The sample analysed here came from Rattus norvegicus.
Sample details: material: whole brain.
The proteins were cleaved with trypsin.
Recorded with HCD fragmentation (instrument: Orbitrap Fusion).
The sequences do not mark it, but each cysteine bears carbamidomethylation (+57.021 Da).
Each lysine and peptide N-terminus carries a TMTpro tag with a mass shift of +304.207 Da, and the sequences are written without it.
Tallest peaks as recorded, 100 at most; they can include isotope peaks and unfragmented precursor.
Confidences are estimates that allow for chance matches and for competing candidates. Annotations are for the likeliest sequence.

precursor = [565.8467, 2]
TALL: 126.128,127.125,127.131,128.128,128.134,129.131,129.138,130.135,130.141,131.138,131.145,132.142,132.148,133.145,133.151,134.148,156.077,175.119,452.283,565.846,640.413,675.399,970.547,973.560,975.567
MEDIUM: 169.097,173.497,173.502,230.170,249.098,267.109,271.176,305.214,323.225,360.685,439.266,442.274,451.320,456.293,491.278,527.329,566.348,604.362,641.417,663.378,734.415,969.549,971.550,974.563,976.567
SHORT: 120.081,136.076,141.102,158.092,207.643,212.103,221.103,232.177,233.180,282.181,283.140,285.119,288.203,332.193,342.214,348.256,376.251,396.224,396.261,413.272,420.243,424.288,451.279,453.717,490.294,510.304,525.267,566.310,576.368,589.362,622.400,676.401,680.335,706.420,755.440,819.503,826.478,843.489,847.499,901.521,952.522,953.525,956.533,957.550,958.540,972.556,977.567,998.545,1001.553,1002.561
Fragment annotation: y1 = 175.119, y2 = 288.203, y4 = 456.293, y5 = 527.329, y6 = 640.413, y7 = 755.440, b1 = 376.251, b2 = 491.278, b3 = 604.362, b4 = 675.399, b6 = 843.489, y1-NH3 = 158.092, y2-NH3 = 271.176, y3-NH3 = 342.214, y4-NH3 = 439.266, y5-NH3 = 510.304, a1 = 348.256, a3 = 576.368, precursor++ = 565.846, int LAP = 282.181, intact tag = 305.214, reporter = 126.128, reporter = 127.125, reporter = 127.131, reporter = 128.128, reporter = 128.134, reporter = 129.131, reporter = 129.138, reporter = 130.135, reporter = 130.141, reporter = 131.138, reporter = 131.145, reporter = 132.142, reporter = 132.148, reporter = 133.145, reporter = 133.151, reporter = 134.148, precursor++ isotope = 566.348, y6 isotope = 641.417, b4 isotope = 676.401
First choice: ADLAPALR (prob. 0.99)
Modified residues: only the fixed ones
Explained intensity: 66%
Protein: Spermatogenesis associated 2-like (Spata2L, A0ABK0M6R4)
Organism: Rattus norvegicus
Measured neutral mass: 1129.679 Da
Order not shown by the fragments: P5-A6